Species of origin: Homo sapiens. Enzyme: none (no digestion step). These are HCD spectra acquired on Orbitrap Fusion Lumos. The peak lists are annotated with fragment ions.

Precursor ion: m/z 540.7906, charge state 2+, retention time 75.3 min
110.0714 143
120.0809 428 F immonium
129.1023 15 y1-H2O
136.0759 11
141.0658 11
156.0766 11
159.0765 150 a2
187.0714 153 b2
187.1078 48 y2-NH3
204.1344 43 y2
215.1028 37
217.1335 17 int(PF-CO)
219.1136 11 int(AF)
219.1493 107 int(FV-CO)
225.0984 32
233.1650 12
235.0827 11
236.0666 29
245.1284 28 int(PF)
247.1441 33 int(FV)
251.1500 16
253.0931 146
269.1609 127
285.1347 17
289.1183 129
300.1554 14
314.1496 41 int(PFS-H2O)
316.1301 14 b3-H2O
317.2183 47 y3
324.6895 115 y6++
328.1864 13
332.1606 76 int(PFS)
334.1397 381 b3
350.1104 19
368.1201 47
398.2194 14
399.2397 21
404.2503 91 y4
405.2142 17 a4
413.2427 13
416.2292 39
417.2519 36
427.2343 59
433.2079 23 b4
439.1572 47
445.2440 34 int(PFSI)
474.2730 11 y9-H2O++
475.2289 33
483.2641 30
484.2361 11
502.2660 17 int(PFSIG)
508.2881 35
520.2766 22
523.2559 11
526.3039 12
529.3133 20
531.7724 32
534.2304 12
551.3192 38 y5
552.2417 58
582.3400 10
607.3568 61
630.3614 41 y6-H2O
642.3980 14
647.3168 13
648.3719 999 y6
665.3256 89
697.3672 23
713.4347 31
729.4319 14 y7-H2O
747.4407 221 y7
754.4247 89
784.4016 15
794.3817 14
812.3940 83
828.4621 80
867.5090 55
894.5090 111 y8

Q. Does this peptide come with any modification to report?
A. No, there is none to report.

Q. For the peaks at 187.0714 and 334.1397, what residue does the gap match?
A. Peak-to-peak difference 147.0683; matches phenylalanine (F), residue mass 147.0684.

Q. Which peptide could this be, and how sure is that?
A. DAFVPFSIGK (0.99)
Looks chimeric with: DHDALLFHL (2+, m/z 540.78): 253.0931 [b2] | 269.1609 [y2] | 368.1201 [b3] | 416.2292 [y3] | 439.1572 [b4] | 529.3133 [y4] | 552.2417 [b5] | 642.3980 [y5] | 665.3256 [b6] | 713.4347 [y6] | 812.3940 [b7] | 828.4621 [y7]